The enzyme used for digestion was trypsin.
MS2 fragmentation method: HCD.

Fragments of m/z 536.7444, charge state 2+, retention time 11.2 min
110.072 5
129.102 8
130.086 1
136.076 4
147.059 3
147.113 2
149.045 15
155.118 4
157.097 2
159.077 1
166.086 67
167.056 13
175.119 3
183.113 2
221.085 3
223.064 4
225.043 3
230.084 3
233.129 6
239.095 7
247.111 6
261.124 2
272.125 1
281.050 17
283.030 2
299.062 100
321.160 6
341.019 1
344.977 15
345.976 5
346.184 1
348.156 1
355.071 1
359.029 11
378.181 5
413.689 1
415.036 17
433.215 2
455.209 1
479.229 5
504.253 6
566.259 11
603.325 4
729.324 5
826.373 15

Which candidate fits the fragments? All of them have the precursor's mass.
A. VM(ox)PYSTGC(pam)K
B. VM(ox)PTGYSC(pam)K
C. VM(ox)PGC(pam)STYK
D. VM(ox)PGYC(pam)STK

Choose A, VM(ox)PYSTGC(pam)K. Matching the b and y ions to the spectrum gives 9 for A, 6 for B, 5 for C and 5 for D.

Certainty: probable
Interpreted peaks: y7 826.373; y5 566.259; y1-H2O 129.102; b2 247.111; y2 321.160; y6 729.324; y3 378.181; y4 479.229; Y immonium 136.076; b2-CH4SO 183.113; y1 147.113; y7++ 413.689; y1-NH3 130.086